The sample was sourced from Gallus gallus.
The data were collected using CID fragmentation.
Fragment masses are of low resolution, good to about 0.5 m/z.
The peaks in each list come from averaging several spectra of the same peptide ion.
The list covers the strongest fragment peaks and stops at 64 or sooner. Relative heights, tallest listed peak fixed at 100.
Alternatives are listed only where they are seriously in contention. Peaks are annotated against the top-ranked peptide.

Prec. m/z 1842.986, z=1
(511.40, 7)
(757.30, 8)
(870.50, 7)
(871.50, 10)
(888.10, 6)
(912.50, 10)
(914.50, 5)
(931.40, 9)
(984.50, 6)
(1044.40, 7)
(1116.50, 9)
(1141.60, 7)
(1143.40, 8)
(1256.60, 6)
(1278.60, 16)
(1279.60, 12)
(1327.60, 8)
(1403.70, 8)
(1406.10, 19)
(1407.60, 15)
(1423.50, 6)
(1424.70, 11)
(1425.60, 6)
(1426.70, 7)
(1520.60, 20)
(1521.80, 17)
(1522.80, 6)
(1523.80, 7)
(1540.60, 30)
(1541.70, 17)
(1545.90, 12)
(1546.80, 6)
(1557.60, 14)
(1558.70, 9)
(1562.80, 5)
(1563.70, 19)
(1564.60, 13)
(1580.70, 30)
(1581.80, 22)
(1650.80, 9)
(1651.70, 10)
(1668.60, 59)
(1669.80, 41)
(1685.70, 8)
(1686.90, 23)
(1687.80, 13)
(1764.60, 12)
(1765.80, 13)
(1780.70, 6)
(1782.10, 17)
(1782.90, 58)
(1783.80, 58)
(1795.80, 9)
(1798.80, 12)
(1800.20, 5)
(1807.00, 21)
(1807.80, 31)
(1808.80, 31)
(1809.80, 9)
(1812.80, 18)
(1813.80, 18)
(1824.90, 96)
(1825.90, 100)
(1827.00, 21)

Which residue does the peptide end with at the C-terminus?
R (arginine).

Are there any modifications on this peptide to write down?
No, none to report.

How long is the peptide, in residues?
It has 17 residues.

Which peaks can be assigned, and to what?
912.50 [b9] | 931.40 [y8] | 1044.40 [y9] | 1116.50 [b11] | 1143.40 [y10] | 1256.60 [y11] | 1327.60 [y12] | 1403.70 [b14] | 1426.70 [y13] | 1540.60 [b15] | 1541.70 [b15 M+1] | 1563.70 [y15-NH3] | 1564.60 [y15-NH3 M+1] | 1580.70 [y15] | 1581.80 [y15 M+1] | 1650.80 [b16-H2O] | 1668.60 [b16] | 1824.90 [precursor-H2O]

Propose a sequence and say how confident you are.
YVPGVALVLGFSEAHQR
Reliability: 99%

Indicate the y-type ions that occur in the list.
y8, y9, y10, y11, y12, y13 and y15.

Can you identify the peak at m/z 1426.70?
The annotation at m/z 1426.70 is y13, which stands for the last 13 residues (VALVLGFSEAHQR), charge 1+.

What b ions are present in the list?
b9, b11, b14, b15 and b16.